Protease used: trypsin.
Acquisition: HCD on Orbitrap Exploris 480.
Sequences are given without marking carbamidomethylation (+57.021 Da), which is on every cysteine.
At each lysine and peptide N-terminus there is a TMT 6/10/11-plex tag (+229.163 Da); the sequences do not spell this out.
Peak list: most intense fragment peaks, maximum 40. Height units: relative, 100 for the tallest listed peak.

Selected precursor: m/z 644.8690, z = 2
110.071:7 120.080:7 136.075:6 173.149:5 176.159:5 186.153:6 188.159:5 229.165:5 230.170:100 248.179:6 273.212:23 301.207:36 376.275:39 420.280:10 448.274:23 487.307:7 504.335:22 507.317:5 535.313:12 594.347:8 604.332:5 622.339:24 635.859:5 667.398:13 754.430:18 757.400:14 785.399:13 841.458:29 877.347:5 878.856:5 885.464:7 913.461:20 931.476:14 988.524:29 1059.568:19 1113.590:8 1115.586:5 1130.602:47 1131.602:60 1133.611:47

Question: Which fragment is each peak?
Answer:
mz,ion
376.275,y1
504.335,y2
667.398,y3
754.430,y4
841.458,y5
988.524,y6
301.207,b1
448.274,b2
535.313,b3
622.339,b4
785.399,b5
913.461,b6
487.307,y2-NH3
604.332,b4-H2O
273.212,a1
420.280,a2
507.317,a3
594.347,a4
885.464,a6
635.859,precursor-H2O 2+
120.080,Imm-F
136.075,Imm-Y
230.170,whole tag

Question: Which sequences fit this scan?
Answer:
1) AFSSYQK	99%

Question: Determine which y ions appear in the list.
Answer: y1, y2, y3, y4, y5 and y6.